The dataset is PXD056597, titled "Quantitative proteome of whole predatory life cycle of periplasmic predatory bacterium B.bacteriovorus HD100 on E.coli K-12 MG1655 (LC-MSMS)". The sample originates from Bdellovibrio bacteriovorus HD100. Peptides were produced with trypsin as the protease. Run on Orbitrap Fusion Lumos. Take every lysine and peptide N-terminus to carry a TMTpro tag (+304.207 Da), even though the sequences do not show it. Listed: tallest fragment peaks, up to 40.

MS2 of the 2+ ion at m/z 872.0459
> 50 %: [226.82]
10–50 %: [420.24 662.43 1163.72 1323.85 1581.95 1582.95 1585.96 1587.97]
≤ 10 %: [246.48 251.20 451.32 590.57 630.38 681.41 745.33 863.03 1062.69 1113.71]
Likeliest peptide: DPIKTEK, 99%
PTMs: only the fixed ones
Chemical formula: C60[13C]21H138N12[15N]6O22
Monoisotopic mass: 1742.0760 Da
Error: +0.7 ppm
Intensity explained: 40%
From protein: DNA topoisomerase (ATP-hydrolyzing) (top6A, Q6MJB7)
Species: Bdellovibrio bacteriovorus
Order not fixed by the main ion series: P2-I3
Explained peaks: y1 (451.32) | y3 (681.41) | y4 (1113.71) | y6 (1323.85) | y6++ (662.43) | b1 (420.24) | b3 (630.38) | b4 (1062.69) | b5 (1163.72) | precursor-H2O++ (863.03)